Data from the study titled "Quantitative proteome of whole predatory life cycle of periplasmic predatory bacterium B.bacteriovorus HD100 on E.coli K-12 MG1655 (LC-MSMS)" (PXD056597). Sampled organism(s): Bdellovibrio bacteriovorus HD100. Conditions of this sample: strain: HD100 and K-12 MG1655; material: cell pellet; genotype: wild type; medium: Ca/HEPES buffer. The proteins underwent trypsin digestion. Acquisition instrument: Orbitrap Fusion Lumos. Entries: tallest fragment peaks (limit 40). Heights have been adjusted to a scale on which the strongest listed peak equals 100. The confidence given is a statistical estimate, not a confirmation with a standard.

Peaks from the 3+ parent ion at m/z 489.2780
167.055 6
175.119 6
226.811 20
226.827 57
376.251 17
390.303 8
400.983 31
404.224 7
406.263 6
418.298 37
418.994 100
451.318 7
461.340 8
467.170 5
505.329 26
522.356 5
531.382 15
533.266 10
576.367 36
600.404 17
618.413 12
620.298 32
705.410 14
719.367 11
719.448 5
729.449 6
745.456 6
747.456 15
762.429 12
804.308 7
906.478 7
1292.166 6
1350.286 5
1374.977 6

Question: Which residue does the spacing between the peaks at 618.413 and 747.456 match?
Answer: The gap is 129.043, which matches glutamate (E), residue mass 129.043.

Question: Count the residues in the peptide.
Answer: Its length is 10 residues.

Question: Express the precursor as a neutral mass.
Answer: The neutral mass is 1464.812 Da, from (m/z − 1.00728) × 3.

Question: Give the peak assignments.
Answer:
175.119 y1 +R
404.224 y3 +QT
533.266 y4 +E
620.298 y5 +S
719.367 y6 +V
418.298 b1 +(tmtpro)-I
531.382 b2 +L
618.413 b3 +S
747.456 b4 +E
600.404 b3-H2O
729.449 b4-H2O
390.303 a1

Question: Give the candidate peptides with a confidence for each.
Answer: (tmtpro)-ILSEVSEQTR (99%)

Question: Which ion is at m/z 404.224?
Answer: m/z 404.224 is identified as y3, representing the last 3 residues (QTR), charge 1+.